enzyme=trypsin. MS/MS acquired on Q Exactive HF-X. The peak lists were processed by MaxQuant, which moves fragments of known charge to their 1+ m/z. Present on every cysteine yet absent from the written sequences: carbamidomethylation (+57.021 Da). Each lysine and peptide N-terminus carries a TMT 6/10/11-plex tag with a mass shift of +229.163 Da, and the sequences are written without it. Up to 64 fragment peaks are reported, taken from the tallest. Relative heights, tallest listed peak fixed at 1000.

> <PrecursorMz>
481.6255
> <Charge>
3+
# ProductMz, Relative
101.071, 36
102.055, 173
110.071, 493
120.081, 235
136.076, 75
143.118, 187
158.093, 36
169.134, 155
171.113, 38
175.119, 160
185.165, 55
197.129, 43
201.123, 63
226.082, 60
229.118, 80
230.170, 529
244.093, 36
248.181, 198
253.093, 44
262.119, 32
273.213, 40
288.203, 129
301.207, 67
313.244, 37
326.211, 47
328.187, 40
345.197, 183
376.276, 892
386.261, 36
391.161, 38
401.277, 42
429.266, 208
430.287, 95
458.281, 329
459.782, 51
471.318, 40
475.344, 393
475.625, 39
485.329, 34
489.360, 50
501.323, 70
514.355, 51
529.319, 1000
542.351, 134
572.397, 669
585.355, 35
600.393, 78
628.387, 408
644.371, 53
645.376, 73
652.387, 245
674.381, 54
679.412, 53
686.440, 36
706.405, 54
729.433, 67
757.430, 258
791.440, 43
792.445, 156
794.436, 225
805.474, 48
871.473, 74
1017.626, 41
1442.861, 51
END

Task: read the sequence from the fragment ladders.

The precursor has m/z 481.6255 and charge 3+, which gives a neutral mass of 1441.855 Da.

The y ladder begins at 19.018 (water plus a proton) and is read from the C-terminus:
y1 376.276: +357.258 = K(+229.16)
y2 475.344: +99.068 = V
y3 572.397: +97.053 = P
y4 686.440: +114.043 = N
What remains between the final y ion and the whole peptide (MH+)? 756.42 = residues left unassigned

b ladder (N-terminus first), start = proton (1.007):
b1 345.197: +344.190 = D with the terminal +229.16
b2 458.281: +113.084 = L/I
b3 529.319: +71.038 = A
b4 628.387: +99.068 = V
b5 757.430: +129.043 = E
b6 871.473: +114.043 = N
MH+ - H2O - last b ion: 553.38 = residues left unassigned

The spectrum matches DLAVENPVK, whose calculated mass is 1441.855 Da. Note that the steps do not separate L from I.

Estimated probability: 0.99
Matched peaks:
ion	m/z
Imm-E	102.055
internal-AV-CO	143.118
internal-PV-CO	169.134
internal-AV	171.113
internal-PV	197.129
internal-VE-CO	201.123
internal-EN-H2O	226.082
internal-VE	229.118
tag ion	230.170
internal-EN	244.093
b(1)	345.197
y(1)	376.276
a(2)	430.287
b(2)	458.281
y(2)	475.344
precursor-H2O^3	475.625
a(3)	501.323
b(3)	529.319
y(3)	572.397
a(4)	600.393
b(4)	628.387
y(4)	686.440
a(5)	729.433
b(5)	757.430
b(6)	871.473
precursor	1442.861